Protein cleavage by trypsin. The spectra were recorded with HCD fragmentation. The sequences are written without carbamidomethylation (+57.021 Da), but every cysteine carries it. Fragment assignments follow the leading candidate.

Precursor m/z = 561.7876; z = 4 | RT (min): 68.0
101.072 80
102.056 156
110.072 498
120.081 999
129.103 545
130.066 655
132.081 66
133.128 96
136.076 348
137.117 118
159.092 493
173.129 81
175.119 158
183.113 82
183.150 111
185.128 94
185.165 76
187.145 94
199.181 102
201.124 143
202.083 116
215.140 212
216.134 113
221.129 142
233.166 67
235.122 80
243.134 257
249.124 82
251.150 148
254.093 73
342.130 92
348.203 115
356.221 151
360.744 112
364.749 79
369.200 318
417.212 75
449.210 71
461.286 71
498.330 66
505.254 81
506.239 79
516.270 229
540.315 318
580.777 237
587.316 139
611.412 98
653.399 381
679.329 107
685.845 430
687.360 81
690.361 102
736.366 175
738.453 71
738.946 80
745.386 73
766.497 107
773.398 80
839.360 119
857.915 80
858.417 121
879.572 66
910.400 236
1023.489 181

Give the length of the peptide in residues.
Peptide length = 19 residues.

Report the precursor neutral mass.
Taking the proton mass 1.00728 off the m/z and then multiplying by 4 gives 2243.121 Da.

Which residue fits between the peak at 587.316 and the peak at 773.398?
gap=186.082; residue=tryptophan (W); residue mass=186.079

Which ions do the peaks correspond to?
m/z 110.072: imm(H)
m/z 120.081: imm(F)
m/z 136.076: imm(Y)
m/z 159.092: imm(W)
m/z 175.119: y1
m/z 185.128: internal LA
m/z 202.083: internal SN
m/z 216.134: b2
m/z 251.150: internal LH
m/z 348.203: internal PLH
m/z 369.200: y3
m/z 417.212: b4
m/z 461.286: internal PLHL
m/z 516.270: y4
m/z 580.777: y9++
m/z 587.316: b6
m/z 679.329: y5
m/z 685.845: y11++
m/z 736.366: y12++
m/z 773.398: b7
m/z 839.360: y6
m/z 857.915: y14++
m/z 858.417: y14++ iso1
m/z 910.400: y7
m/z 1023.489: y8

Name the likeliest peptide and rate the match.
#1 SKSNLGWTPLHLACYFGHR 99%

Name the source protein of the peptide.
Oxysterol-binding protein-related protein 1 (OSBPL1A, Q9BXW6), residues 43 to 61.

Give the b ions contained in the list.
b2, b4, b6 and b7.

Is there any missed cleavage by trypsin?
1 skipped, after K2.